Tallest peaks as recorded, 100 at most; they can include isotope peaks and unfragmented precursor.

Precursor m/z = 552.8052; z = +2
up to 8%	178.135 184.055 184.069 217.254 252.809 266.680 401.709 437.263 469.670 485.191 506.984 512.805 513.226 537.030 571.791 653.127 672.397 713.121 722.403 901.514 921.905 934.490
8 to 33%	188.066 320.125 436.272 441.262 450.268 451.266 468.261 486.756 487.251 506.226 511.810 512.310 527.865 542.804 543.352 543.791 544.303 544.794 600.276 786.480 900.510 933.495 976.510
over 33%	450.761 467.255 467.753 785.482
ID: KSKQSLIDW (95%)
PTMs: none | Molecular formula: C50H81N13O15 | Cleavages seen: 4 of 8 | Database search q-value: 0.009 | From protein: Proteasome adapter and scaffold protein ECM29 (ECPAS, Q5VYK3) | Location: 285-293 | Taxon: Homo sapiens | Neutral mass: 1103.596 Da
Fragment matches: 320.125 [y2] | 450.761 [b8++] | 451.266 [b8++ M+1] | 543.791 [precursor-H2O++] | 544.303 [precursor-NH3++] | 672.397 [b6] | 785.482 [b7] | 786.480 [b7 M+1] | 900.510 [b8] | 901.514 [b8 M+1] | 976.510 [y8]

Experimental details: The sample was sourced from Homo sapiens. These peptides were analyzed without prior protease digestion. Method used for fragmentation: CID.